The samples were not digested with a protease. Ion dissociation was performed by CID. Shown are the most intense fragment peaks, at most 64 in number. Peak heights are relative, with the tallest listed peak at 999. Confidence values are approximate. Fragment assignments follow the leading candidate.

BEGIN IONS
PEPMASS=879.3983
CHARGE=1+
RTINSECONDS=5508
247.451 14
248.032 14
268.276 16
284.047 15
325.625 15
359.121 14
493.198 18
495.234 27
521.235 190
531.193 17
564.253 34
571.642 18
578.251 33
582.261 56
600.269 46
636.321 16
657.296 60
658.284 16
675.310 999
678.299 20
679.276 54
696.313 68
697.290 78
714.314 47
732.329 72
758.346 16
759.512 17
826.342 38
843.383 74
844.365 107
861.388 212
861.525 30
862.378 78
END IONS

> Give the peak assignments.
521.235: y5, 578.251: y6, 675.310: y7, 732.329: y8, 600.269: b7, 714.314: b8, 657.296: y7-H2O, 658.284: y7-NH3, 495.234: b6-H2O, 582.261: b7-H2O, 696.313: b8-H2O, 697.290: b8-NH3, 861.388: precursor-H2O, 862.378: precursor-NH3

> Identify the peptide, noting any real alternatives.
FGPGPGSNF (high, 99%)

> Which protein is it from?
Heterogeneous nuclear ribonucleoproteins A2/B1 (HNRNPA2B1, P22626), residues 219 to 227.

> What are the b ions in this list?
b7 and b8.